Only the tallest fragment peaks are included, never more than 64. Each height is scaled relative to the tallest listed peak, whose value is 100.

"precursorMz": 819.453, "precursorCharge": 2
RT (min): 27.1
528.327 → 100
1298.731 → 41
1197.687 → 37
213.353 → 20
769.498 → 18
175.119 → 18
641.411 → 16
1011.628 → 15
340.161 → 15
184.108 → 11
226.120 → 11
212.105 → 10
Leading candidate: NPQTGEEIKIPAGKR (confidence 0.99)
Molecular formula: C70H120N22O23 | Calculated mass: 1636.8897 Da | Explained intensity: 93% | Backbone bonds with an ion: 8 of 14 | Neutral mass: 1636.891 Da | Stretches of unproven order: N1-P2, G5-E6, E7-I8, P11-K14
Explained peaks:
y1: 175.119
y5: 528.327
y6: 641.411
y7: 769.498
y9: 1011.628
y11: 1197.687
y12: 1298.731
b2: 212.105
b3: 340.161
a2: 184.108
int(PQ): 226.120

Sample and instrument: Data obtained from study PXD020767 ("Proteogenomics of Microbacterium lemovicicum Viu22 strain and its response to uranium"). This sample is of Microbacterium sp. LEw-1055 origin. Conditions of this sample: strain: Viu22. The peptides result from digestion with trypsin. Acquired on Q Exactive HF.